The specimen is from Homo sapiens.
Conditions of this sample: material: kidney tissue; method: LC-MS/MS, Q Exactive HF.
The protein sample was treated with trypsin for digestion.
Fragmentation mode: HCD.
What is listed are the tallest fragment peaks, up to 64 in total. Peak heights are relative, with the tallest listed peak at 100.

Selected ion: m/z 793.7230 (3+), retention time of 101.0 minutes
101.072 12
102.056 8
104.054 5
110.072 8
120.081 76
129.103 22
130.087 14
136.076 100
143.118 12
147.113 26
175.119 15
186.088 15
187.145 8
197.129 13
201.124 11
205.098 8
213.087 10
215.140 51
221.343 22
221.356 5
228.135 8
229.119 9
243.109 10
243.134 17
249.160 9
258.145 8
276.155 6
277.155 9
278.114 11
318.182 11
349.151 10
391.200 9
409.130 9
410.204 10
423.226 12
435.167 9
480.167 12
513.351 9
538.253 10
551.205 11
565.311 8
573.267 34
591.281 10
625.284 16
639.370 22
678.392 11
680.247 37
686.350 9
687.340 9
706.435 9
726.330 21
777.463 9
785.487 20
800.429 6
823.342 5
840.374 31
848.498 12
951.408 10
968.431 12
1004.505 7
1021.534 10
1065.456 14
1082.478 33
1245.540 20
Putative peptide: ELANYLLFGLYNQNTSDFEK
Confidence in the match: 99%
Also possible: nothing close
Mods: none
Elemental formula: C109H159N25O35
Precursor error: +1.7 ppm
Intensity explained: 70%
Bonds covered: 13 of 19
Observed mass: 2378.147 Da
Peak labels: imm. Y at 136.076, imm. F at 120.081, a2 at 215.140, b5-H2O at 573.267, y9 at 1082.478, y7 at 840.374, y1 at 147.113, y1-H2O at 129.103, y6 at 726.330, y10 at 1245.540, b2 at 243.134, y5 at 625.284, int(AN) at 186.088, y9-NH3 at 1065.456, y1-NH3 at 130.087, y8 at 968.431, y3 at 423.226, imm. Q at 101.072, int(NY) at 278.114, int(LFG) at 318.182, y8-NH3 at 951.408, b9 at 1021.534, b5 at 591.281, y4 at 538.253, int(NQ) at 243.109, b4-H2O at 410.204, int(ANY) at 349.151, int(YL) at 277.155, int(NYL) at 391.200, b6-NH3 at 687.340, b6-H2O at 686.350, int(YL-CO) at 249.160, a1 at 102.056, y2-H2O at 258.145, int(FG) at 205.098, b9-NH3 at 1004.505, b7-NH3 at 800.429, y2 at 276.155, y7-NH3 at 823.342